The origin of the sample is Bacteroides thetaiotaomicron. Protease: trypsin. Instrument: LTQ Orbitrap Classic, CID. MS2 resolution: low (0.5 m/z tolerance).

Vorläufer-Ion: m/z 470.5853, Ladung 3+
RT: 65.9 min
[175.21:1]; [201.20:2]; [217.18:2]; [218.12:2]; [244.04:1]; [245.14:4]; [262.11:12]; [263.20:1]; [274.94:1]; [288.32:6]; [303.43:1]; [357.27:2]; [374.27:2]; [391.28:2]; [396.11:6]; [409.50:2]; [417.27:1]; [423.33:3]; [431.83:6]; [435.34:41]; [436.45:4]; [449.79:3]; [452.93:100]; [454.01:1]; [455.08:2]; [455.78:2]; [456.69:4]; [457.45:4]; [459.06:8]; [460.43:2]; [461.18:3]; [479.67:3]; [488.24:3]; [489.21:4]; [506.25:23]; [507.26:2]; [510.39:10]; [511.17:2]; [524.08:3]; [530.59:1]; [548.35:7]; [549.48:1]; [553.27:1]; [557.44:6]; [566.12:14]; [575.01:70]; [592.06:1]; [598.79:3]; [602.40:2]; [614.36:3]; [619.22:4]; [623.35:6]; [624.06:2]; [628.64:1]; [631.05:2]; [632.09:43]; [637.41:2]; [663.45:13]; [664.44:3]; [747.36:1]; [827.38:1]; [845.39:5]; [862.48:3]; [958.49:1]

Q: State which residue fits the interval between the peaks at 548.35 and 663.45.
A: Peak-to-peak difference 115.10; matches aspartate (D), residue mass 115.03.

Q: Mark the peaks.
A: 288.32 y2, 435.34 y3, 548.35 y4, 663.45 y5, 452.93 y7^2+, 510.39 y8^2+, 575.01 y9^2+, 632.09 y10^2+, 262.11 b2, 391.28 b3, 506.25 b4, 619.22 b5, 862.48 b7, 431.83 b7^2+, 566.12 y9-H2O^2+, 245.14 b2-NH3, 489.21 b4-NH3, 436.45 y3 13C, 507.26 b4 13C, 549.48 y4 13C, 664.44 y5 13C

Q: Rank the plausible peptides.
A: FNEDLKDIFIR
Estimated confidence: 99%
Next best: none close

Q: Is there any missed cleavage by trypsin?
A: The peptide has 1, after K6.

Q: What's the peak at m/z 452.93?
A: Assignment for m/z 452.93: y7^2+, i.e. the last 7 residues (LKDIFIR), charge 2+.

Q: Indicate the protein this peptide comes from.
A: LptE family protein (BatF92_08590, A0A139JRW4), residues 62 to 72; number of other genes with the same peptide: 1.

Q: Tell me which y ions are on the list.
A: y2, y3, y4, y5, y7, y8, y9 and y10.